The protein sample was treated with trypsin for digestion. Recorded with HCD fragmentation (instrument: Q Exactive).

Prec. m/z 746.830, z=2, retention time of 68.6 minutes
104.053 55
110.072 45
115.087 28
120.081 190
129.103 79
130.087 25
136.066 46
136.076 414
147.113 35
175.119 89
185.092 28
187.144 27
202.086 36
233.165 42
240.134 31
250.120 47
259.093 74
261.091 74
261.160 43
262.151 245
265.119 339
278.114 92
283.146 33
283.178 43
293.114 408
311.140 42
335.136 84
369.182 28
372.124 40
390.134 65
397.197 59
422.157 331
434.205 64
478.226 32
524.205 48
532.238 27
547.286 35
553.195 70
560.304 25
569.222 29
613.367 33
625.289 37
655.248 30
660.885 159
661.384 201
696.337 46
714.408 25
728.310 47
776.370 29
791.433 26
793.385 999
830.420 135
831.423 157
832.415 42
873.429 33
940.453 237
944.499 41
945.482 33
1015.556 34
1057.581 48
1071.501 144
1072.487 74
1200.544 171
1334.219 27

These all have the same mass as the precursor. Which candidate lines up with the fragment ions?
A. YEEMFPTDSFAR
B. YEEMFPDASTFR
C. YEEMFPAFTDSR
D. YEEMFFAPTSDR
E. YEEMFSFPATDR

YEEMFPAFTDSR (C).

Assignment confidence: 99%
Ions assigned:
- 104.053: immonium M
- 120.081: immonium F
- 136.076: immonium Y
- 175.119: y1
- 259.093: EE internal
- 261.091: EM internal
- 262.151: y2
- 265.119: a2
- 293.114: b2
- 372.124: EEM-H2O internal
- 390.134: EEM internal
- 397.197: y7++
- 422.157: b3
- 478.226: y4
- 532.238: PAFTD internal
- 553.195: b4
- 625.289: y5
- 696.337: y6
- 793.385: y7
- 940.453: y8
- 1071.501: y9
- 1200.544: y10
Probable co-eluting peptide: NYGVIIPYPPSNR (2+, m/z 745.39): b2 278.114, b3 335.136, b4 434.205, b5 547.286, y7 830.420